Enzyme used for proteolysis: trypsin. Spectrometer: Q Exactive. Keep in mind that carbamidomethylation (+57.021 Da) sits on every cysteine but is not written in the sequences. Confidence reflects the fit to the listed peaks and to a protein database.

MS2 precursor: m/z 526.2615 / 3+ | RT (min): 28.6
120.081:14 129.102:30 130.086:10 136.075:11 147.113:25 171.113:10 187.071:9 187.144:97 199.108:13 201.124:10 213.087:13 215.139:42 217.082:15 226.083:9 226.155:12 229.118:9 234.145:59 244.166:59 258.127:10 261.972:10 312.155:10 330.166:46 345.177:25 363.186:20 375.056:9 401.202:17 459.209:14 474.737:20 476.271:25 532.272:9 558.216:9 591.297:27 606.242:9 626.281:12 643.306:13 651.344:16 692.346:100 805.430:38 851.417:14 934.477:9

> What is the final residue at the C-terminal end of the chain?
The residue is lysine (K).

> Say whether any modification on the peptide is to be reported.
No reportable modification.

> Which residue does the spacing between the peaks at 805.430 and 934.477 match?
A difference of 129.047 is observed; it matches glutamate (E), residue mass 129.043.

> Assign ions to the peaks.
147.113 y1; 234.145 y2; 363.186 y3; 476.271 y4; 591.297 y5; 692.346 y6; 805.430 y7; 934.477 y8; 215.139 b2; 330.166 b3; 401.202 b4; 643.306 b6; 129.102 y1-H2O; 130.086 y1-NH3; 345.177 y3-H2O; 312.155 b3-H2O; 626.281 b6-NH3; 187.144 a2; 187.071 internal DA; 201.124 internal LD-CO; 217.082 internal TD; 229.118 internal LD; 459.209 internal EITD

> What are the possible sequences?
* TLDANQEITDLESK (confidence 0.99)

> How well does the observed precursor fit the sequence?
The expected m/z is 526.2615, making the error -0.1 ppm.

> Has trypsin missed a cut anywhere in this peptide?
None were missed.

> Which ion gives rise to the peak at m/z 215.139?
m/z 215.139, ion b2, the first 2 residues (TL), charge 1+.